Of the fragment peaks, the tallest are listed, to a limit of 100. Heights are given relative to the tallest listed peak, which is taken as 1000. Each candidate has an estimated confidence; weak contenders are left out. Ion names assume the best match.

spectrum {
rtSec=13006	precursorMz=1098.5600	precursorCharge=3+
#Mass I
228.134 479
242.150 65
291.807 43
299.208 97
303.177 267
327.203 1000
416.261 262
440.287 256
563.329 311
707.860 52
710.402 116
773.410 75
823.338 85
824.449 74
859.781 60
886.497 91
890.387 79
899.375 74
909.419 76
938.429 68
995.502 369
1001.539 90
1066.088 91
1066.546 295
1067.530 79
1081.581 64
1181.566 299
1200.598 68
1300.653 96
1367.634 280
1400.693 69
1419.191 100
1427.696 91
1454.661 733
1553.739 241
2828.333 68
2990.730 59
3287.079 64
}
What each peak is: 303.18 y2; 416.26 y3; 563.33 y4; 710.40 y5; 824.45 y6; 995.50 y8; 1066.55 y9; 1181.57 y10; 1367.63 y12; 1454.66 y13; 1553.74 y14; 228.13 b2; 327.20 b3; 440.29 b4; 299.21 a3; 242.15 int. LQ
Assignment: NLVLPGIGSFTIIDGNQVSGEDAGNNFFLQR with an M+1 precursor 0.90
Formula: C146H226N40O47; Theoretical neutral mass: 3291.6524 Da; Intensity explained: 76%; Bond coverage: 14 of 30; Source protein: NEDD8-activating enzyme E1 regulatory subunit (NAE1, Q13564); Order not fixed by the main ion series: N1-L2, P5-Q17, G20-E21, G24-N25, Q30-R31

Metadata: The sample was obtained from Homo sapiens. Sample conditions: material: cultured cells; medium: RPMI 1640 with 10% fetal calf serum. Protease: trypsin. Fragmentation method: HCD.